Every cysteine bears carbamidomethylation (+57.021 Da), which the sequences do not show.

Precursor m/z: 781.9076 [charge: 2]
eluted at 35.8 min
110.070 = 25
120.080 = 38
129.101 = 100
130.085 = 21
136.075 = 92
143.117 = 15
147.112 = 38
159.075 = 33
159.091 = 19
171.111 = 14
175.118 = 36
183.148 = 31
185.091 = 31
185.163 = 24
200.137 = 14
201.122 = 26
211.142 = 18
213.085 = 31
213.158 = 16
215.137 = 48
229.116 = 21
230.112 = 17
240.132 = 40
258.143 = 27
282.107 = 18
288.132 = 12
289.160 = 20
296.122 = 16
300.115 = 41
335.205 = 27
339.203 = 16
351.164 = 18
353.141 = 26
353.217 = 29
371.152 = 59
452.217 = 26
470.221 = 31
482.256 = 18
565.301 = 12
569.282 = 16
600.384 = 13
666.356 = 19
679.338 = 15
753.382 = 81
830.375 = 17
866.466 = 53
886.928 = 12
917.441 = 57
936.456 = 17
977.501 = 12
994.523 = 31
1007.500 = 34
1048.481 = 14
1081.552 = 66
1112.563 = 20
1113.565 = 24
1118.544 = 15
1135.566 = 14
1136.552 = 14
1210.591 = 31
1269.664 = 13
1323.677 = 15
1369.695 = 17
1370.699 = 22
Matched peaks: 175.12 = y(1) | 289.16 = y(3) | 452.22 = y(4) | 565.30 = y(5) | 666.36 = y(6) | 753.38 = y(7) | 866.47 = y(8) | 994.52 = y(9) | 1081.55 = y(10) | 1210.59 = y(11) | 1323.68 = y(12) | 240.13 = b(2) | 353.22 = b(3) | 482.26 = b(4) | 569.28 = b(5) | 977.50 = y(9)-NH3 | 335.21 = b(3)-H2O | 679.34 = b(6)-H2O | 1370.70 = b(13)-H2O | 136.08 = imm. Y
Proposed peptides:
1. [Gln->pyro-Glu]-QKLESQISTLYGGR - highly likely, 90%
Elemental formula: C68H111N19O23
Monoisotopic mass: 1561.8100 Da
Intensity explained: 37%
Bonds covered: 11 of 13
Observed mass: 1561.801 Da

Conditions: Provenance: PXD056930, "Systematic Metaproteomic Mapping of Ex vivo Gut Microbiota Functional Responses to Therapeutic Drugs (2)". Experimental condition: organism: human gut metagenome; material: feces (ex vivo cultured gut microbiota). enzyme=trypsin. Peptides were fragmented with HCD and the spectra were recorded on Orbitrap Exploris 480.